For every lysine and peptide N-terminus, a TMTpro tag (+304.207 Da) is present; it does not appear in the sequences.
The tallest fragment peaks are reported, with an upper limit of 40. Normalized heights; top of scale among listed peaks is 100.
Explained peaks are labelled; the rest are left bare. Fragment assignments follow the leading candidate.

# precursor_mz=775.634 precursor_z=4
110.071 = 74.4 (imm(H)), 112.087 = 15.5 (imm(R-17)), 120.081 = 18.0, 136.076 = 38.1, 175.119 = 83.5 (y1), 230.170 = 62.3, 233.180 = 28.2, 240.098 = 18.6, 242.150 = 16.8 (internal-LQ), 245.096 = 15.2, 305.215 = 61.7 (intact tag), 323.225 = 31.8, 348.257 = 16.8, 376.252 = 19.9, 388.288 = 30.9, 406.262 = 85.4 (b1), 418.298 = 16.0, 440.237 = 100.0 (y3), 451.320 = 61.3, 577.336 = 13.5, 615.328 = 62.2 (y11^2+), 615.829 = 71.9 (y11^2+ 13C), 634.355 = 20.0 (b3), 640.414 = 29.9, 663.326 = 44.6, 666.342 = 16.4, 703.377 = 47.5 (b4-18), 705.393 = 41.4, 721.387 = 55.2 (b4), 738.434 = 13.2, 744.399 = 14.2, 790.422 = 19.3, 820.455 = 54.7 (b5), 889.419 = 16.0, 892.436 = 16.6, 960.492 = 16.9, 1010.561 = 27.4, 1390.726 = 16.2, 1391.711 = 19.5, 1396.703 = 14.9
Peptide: TPMSVLQQAGGSM[+15.9949]M[+15.9949]DGPGPRIPDHQR (prob. 0.90)
Calculated monoisotopic mass: 3098.5020 Da
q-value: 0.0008
Taxon: Homo sapiens
Observed mass: 3098.507 Da

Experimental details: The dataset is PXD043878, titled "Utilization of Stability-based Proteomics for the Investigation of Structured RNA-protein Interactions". This one is from Homo sapiens. Digested with trypsin. Tandem mass spectra were obtained on Orbitrap Exploris 480 by means of HCD fragmentation.